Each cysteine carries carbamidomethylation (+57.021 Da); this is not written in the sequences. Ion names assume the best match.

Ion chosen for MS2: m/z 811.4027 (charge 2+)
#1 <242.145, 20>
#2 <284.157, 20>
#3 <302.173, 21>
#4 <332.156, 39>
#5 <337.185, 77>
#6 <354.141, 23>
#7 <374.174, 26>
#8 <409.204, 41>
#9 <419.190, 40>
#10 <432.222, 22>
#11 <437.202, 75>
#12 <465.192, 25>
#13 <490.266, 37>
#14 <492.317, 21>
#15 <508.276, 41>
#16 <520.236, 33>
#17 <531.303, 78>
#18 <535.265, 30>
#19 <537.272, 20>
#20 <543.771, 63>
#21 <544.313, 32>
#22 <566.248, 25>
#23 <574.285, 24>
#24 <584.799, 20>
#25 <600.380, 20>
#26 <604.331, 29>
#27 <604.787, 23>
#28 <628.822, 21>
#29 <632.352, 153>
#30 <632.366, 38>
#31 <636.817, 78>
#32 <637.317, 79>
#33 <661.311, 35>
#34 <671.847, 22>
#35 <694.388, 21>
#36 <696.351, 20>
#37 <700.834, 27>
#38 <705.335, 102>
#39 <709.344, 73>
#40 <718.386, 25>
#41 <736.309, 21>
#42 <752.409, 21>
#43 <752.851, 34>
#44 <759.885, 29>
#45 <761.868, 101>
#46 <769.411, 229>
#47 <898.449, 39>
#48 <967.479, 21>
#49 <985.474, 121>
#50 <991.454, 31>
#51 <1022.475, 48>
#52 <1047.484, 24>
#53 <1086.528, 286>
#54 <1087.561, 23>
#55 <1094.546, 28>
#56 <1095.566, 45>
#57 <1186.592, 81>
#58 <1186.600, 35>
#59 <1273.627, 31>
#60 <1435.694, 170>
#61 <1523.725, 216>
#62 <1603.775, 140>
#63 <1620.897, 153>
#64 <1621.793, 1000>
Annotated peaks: 531.30 is y4; 632.35 is y5; 769.41 is y6; 898.45 is y7; 985.47 is y8; 1086.53 is y9; 543.77 is y9^2; 636.82 is y11^2; 1435.69 is y12; 761.87 is y13^2; 437.20 is b4; 637.32 is b6; 967.48 is y8-H2O; 709.34 is y12-H2O^2; 752.85 is y13-H2O^2; 332.16 is b3-H2O; 419.19 is b4-H2O; 409.20 is a4; 1621.79 is prec; 354.14 is internal-SEH
Leading candidate: VSYSVTSEHTGWIR
Confidence: 0.99
Runners-up: none close
Modified residues: none; Elemental formula: C72H108N20O23; Calculated monoisotopic mass: 1620.7896 Da; Cleavages seen: 10 of 13; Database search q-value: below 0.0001; Observed mass: 1620.791 Da

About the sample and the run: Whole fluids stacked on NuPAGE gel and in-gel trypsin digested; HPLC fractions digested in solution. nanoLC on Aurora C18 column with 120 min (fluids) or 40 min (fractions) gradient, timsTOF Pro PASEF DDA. The protein sample was treated with trypsin for digestion. Acquisition instrument: timsTOF Pro.